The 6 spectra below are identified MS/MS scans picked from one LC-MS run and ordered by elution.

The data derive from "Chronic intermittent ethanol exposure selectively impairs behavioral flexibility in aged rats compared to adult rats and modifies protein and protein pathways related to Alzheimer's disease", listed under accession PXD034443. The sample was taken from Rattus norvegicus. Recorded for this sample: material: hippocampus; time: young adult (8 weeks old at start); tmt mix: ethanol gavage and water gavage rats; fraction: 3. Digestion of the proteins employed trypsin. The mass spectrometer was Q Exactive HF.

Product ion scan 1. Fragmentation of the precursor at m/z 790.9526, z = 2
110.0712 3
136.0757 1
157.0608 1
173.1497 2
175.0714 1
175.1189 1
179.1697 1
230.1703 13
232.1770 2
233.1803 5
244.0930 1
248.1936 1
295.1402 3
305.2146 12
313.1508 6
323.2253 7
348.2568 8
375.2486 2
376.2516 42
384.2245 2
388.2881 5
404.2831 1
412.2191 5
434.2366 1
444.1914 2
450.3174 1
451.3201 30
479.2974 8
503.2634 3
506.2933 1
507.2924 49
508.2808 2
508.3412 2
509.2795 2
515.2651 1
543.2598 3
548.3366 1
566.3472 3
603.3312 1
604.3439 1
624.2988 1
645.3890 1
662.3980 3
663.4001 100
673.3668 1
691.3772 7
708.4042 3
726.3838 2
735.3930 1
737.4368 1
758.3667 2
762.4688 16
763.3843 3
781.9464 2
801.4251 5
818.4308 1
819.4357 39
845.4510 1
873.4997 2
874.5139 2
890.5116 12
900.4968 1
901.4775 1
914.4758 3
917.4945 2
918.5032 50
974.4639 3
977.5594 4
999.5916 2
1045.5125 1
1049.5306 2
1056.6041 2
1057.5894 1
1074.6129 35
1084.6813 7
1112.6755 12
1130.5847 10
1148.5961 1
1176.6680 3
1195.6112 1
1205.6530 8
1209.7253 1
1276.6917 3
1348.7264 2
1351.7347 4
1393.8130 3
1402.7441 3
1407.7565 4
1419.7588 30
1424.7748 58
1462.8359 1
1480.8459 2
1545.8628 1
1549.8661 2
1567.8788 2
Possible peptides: {"(tmtpro)-AMPSQVPDK(tmtpro)": "99%"}
Assignments:
295.1402 → internal-PSQ-H2O
305.2146 → whole tag
313.1508 → internal-PSQ
348.2568 → a(1)
376.2516 → b(1)
412.2191 → internal-PSQV
444.1914 → internal-MPSQ
451.3201 → y(1)
479.2974 → a(2)
507.2924 → b(2)
548.3366 → y(2)-H2O
566.3472 → y(2)
603.3312 → y(8)++
604.3439 → b(3)
624.2988 → internal-PSQVPD
645.3890 → y(3)-H2O
663.4001 → y(3)
673.3668 → b(4)-H2O
691.3772 → b(4)
762.4688 → y(4)
781.9464 → parent-H2O++
801.4251 → b(5)-H2O
819.4357 → b(5)
873.4997 → y(5)-NH3
890.5116 → a(6)
900.4968 → b(6)-H2O
901.4775 → b(6)-NH3
918.5032 → b(6)
977.5594 → y(6)
1056.6041 → y(7)-H2O
1057.5894 → y(7)-NH3
1074.6129 → y(7)
1130.5847 → b(8)
1205.6530 → y(8)

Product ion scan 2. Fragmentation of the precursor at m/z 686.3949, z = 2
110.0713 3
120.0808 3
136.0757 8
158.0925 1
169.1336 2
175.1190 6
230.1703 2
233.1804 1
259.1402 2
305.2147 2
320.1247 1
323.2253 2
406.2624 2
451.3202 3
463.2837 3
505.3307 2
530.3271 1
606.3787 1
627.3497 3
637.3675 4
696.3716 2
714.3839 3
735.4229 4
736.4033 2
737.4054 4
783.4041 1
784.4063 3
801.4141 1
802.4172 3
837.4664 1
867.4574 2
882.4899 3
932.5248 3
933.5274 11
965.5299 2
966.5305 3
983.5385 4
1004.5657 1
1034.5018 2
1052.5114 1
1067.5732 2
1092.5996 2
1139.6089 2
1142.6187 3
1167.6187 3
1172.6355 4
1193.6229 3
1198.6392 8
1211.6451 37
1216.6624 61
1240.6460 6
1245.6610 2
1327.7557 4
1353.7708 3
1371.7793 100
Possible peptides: {"(tmtpro)-TVTEFTITR": "90%"}
Assignments:
120.0808 → immonium F
158.0925 → y(1)-NH3
175.1190 → y(1)
259.1402 → y(2)-NH3
305.2147 → whole tag
406.2624 → b(1)
505.3307 → b(2)
606.3787 → b(3)
637.3675 → y(5)
735.4229 → b(4)
867.4574 → y(7)
882.4899 → b(5)
965.5299 → b(6)-H2O
966.5305 → y(8)
983.5385 → b(6)
1371.7793 → parent

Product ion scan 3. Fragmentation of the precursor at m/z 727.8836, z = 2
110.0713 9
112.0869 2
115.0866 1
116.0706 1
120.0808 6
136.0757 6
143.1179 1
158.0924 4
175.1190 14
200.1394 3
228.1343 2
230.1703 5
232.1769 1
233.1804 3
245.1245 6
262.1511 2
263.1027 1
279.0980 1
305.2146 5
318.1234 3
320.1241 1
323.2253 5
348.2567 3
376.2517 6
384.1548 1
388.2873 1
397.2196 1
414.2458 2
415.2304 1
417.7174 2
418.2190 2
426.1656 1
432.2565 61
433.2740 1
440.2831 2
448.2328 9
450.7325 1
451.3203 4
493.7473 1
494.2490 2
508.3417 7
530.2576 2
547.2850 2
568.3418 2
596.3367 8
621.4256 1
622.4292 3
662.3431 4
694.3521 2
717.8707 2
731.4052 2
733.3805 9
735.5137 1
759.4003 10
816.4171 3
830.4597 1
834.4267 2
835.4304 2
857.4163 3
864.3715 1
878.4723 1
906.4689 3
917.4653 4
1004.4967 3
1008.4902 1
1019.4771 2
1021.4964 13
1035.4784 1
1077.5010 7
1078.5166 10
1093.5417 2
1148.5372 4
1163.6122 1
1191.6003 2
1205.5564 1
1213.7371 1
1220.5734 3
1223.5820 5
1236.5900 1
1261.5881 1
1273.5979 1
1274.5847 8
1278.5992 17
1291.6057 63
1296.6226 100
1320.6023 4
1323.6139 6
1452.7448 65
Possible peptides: {"(tmtpro)-AGYYFDGISR selected as M+2": "90%"}
Assignments:
112.0869 → immonium R-NH3
120.0808 → immonium F
136.0757 → immonium Y
158.0924 → y(1)-NH3
175.1190 → y(1)
245.1245 → y(2)-NH3
262.1511 → y(2)
305.2146 → whole tag
320.1241 → internal-FDG
348.2567 → a(1)
376.2517 → b(1)
384.1548 → internal-GYY
414.2458 → y(4)-H2O
415.2304 → y(4)-NH3
426.1656 → internal-YFD
432.2565 → y(4)
433.2740 → b(2)
530.2576 → y(5)-NH3
547.2850 → y(5)
568.3418 → a(3)
596.3367 → b(3)
694.3521 → y(6)
717.8707 → parent-H2O++
731.4052 → a(4)
759.4003 → b(4)
857.4163 → y(7)
878.4723 → a(5)
906.4689 → b(5)
1021.4964 → b(6)
1077.5010 → y(9)
1078.5166 → b(7)
1163.6122 → a(8)
1191.6003 → b(8)
1452.7448 → parent

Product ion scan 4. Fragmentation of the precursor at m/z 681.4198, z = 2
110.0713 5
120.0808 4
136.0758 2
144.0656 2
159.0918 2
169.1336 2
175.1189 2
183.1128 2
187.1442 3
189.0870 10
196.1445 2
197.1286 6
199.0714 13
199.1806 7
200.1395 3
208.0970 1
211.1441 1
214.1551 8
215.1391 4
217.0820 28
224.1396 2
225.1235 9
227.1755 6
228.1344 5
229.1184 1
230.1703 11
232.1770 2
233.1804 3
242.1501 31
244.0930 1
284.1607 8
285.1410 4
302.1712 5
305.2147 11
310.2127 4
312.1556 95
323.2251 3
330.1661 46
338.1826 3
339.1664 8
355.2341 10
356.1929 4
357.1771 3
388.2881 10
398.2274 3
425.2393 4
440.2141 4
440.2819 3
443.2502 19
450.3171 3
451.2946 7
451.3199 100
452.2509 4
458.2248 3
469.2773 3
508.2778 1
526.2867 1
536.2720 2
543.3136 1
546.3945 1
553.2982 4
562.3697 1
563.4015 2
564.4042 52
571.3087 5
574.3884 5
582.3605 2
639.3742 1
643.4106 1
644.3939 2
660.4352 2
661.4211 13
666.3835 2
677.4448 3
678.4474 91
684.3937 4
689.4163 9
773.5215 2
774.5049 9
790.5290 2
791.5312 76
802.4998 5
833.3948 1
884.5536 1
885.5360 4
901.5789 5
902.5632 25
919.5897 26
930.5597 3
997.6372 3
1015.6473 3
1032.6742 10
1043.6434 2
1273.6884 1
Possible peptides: {"DTILQLNLK(tmtpro)": "99%"}
Assignments:
187.1442 → internal-TI-CO
189.0870 → a(2)
197.1286 → internal-TI-H2O
199.0714 → b(2)-H2O
199.1806 → internal-IL-CO
200.1395 → internal-LN-CO
214.1551 → internal-LQ-CO
215.1391 → internal-TI
217.0820 → b(2)
227.1755 → internal-IL
228.1344 → internal-LN
242.1501 → internal-LQ
302.1712 → a(3)
305.2147 → whole tag
312.1556 → b(3)-H2O
330.1661 → b(3)
355.2341 → internal-ILQ
356.1929 → internal-QLN
425.2393 → b(4)-H2O
443.2502 → b(4)
451.3199 → y(1)
469.2773 → internal-LQLN
543.3136 → a(5)
546.3945 → y(2)-H2O
553.2982 → b(5)-H2O
564.4042 → y(2)
571.3087 → b(5)
660.4352 → y(3)-H2O
661.4211 → y(3)-NH3
666.3835 → b(6)-H2O
678.4474 → y(3)
684.3937 → b(6)
773.5215 → y(4)-H2O
774.5049 → y(4)-NH3
791.5312 → y(4)
902.5632 → y(5)-NH3
919.5897 → y(5)
1015.6473 → y(6)-NH3
1032.6742 → y(6)

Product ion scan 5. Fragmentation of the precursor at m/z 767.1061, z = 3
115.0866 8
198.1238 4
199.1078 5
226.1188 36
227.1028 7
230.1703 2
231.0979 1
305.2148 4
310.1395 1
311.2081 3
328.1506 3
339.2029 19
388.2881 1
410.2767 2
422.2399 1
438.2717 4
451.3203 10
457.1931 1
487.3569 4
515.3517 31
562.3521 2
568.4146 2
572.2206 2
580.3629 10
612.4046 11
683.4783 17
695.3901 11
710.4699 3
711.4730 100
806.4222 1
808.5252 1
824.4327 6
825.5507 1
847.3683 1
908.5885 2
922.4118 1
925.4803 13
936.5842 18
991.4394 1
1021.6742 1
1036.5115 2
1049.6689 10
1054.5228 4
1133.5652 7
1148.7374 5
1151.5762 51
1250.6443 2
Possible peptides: {"(tmtpro)-PLPVPQLVPETEDEK(tmtpro)": "99%"}
Assignments:
198.1238 → internal-PQ-CO
199.1078 → internal-PE-CO
226.1188 → internal-PQ
227.1028 → internal-PE
231.0979 → internal-ET
305.2148 → whole tag
310.1395 → internal-PET-H2O
328.1506 → internal-PET
339.2029 → internal-PQL
422.2399 → internal-PVPQ
438.2717 → internal-VPQL
451.3203 → y(1)
457.1931 → internal-PETE
487.3569 → a(2)
515.3517 → b(2)
562.3521 → y(2)-H2O
572.2206 → internal-PETED
580.3629 → y(2)
612.4046 → b(3)
683.4783 → a(4)
695.3901 → y(3)
711.4730 → b(4)
806.4222 → y(4)-H2O
808.5252 → b(5)
824.4327 → y(4)
908.5885 → a(6)
925.4803 → y(5)
936.5842 → b(6)
1021.6742 → a(7)
1036.5115 → y(6)-H2O
1049.6689 → b(7)
1054.5228 → y(6)
1133.5652 → y(7)-H2O
1148.7374 → b(8)
1151.5762 → y(7)
1250.6443 → y(8)

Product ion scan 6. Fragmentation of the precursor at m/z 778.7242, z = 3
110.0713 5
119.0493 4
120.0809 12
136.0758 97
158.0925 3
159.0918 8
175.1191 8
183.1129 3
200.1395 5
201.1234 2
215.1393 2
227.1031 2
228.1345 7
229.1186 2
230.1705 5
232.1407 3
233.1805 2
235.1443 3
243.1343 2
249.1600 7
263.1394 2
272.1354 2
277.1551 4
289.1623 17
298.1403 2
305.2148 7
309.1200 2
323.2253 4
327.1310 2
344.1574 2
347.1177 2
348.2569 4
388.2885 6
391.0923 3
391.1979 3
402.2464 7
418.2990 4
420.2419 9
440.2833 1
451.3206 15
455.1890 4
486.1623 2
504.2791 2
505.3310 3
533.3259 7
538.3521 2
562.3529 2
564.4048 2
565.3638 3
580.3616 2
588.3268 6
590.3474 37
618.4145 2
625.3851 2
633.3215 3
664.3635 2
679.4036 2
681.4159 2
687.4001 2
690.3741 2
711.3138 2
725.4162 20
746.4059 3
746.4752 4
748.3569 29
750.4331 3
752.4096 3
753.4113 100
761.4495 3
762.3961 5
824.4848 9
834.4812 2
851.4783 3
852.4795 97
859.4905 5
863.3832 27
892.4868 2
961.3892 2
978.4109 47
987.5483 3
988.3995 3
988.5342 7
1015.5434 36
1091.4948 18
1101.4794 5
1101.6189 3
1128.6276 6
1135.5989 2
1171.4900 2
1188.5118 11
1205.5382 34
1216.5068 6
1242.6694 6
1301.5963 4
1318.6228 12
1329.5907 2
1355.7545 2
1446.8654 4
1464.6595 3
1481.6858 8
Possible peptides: {"(tmtpro)-DLGYVYLNIDDC(cam)WIGGR selected as M+1": "99%"}
Assignments:
136.0758 → immonium Y
158.0925 → y(1)-NH3
159.0918 → immonium W
175.1191 → y(1)
200.1395 → internal-LN-CO
201.1234 → internal-ID-CO
228.1345 → internal-LN
229.1186 → internal-ID
232.1407 → y(2)
235.1443 → internal-YV-CO
249.1600 → internal-YL-CO
263.1394 → internal-YV
272.1354 → y(3)-NH3
277.1551 → internal-YL
289.1623 → y(3)
305.2148 → whole tag
347.1177 → internal-C(cam)W
391.0923 → internal-DDC(cam)
391.1979 → internal-YLN
402.2464 → y(4)
420.2419 → b(1)
504.2791 → internal-YLNI
505.3310 → a(2)
533.3259 → b(2)
562.3529 → a(3)
588.3268 → y(5)
590.3474 → b(3)
725.4162 → a(4)
748.3569 → y(6)
753.4113 → b(4)
824.4848 → a(5)
852.4795 → b(5)
863.3832 → y(7)
961.3892 → y(8)-NH3
978.4109 → y(8)
987.5483 → a(6)
1015.5434 → b(6)
1091.4948 → y(9)
1128.6276 → b(7)
1188.5118 → y(10)-NH3
1205.5382 → y(10)
1242.6694 → b(8)
1301.5963 → y(11)-NH3
1318.6228 → y(11)
1355.7545 → b(9)
1464.6595 → y(12)-NH3
1481.6858 → y(12)